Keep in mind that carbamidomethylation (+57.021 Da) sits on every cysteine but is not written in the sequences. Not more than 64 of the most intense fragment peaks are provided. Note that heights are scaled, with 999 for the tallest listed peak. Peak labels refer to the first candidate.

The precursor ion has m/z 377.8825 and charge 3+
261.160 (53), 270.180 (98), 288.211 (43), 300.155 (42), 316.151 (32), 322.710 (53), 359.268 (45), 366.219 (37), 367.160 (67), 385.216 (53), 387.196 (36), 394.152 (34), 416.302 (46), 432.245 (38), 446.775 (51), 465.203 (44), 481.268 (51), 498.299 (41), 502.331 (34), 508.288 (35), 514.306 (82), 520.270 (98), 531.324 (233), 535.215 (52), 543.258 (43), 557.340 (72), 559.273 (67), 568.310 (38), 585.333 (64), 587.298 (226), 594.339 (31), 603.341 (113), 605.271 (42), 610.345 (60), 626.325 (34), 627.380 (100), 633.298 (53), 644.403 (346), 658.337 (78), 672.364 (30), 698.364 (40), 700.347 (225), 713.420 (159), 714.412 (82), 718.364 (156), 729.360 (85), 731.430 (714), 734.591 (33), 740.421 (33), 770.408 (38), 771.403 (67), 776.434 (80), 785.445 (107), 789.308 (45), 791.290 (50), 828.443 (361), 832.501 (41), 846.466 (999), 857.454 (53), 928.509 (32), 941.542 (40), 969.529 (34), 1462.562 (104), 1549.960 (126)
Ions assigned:
416.302 y3 +RIK
531.324 y4 +D
644.403 y5 +L
322.710 y5^2
731.430 y6 +S
366.219 y6^2
846.466 y7 +D
514.306 y4-NH3
627.380 y5-NH3
713.420 y6-H2O
714.412 y6-NH3
828.443 y7-H2O
941.542 y8-H2O
300.155 int ALD
316.151 int LDS
385.216 int LDR
498.299 int LDRI
Interpretation: TALDSLDRIK
Conf.: secure
Could also be: none close
Chemical formula: C48H86N14O17; Mass error: -3.4 ppm; Intensity explained: 53%; Backbone bonds with an ion: 5 of 9; Neutral mass: 1130.626 Da

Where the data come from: The digest was prepared with trypsin. The data come from timsTOF Pro.